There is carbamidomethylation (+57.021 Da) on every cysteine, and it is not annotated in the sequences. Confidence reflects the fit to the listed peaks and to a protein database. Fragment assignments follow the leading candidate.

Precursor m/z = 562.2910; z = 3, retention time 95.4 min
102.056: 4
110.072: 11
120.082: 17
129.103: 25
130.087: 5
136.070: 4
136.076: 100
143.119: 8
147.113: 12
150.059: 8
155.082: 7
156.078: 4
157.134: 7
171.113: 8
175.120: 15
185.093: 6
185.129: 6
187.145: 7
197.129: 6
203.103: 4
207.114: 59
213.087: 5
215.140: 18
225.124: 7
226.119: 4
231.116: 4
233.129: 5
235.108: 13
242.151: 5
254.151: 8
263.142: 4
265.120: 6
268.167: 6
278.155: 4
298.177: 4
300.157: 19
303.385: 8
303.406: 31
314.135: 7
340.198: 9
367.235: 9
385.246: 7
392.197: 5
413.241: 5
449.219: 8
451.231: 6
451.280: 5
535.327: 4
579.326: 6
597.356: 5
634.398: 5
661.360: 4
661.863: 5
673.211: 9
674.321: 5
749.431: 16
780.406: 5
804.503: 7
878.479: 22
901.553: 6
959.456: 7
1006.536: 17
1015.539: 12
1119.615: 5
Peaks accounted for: [(136.08, "immonium Y"), (207.11, "a_2"), (878.48, "y_7"), (300.16, "internal EGL"), (215.14, "internal TL"), (120.08, "immonium F"), (1006.54, "y_8"), (749.43, "y_6"), (175.12, "y_1"), (235.11, "b_2"), (143.12, "internal GL-CO"), (171.11, "internal GL"), (187.15, "internal TL-CO"), (185.09, "internal TT-H2O"), (579.33, "y_4"), (451.23, "y_3"), (197.13, "internal TL-H2O"), (242.15, "internal LQ"), (661.86, "y_11(2+) iso1"), (1119.62, "y_9"), (203.10, "internal TT"), (661.36, "y_11(2+)"), (226.12, "y_3(2+)"), (102.06, "immonium E")]
Peptide: AYETTLQEGLKFER - very high
Elemental formula: C75H117N19O25; Backbone bonds with an ion: 9 of 13; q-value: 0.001; Source protein: Probable enoyl-CoA hydratase, mitochondrial (Echs1, Q7JR58); Termini: one end was not made by the enzyme

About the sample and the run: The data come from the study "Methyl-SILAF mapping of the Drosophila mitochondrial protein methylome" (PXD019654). The sample under study is from Drosophila melanogaster. enzyme=trypsin. Ions fragmented via HCD.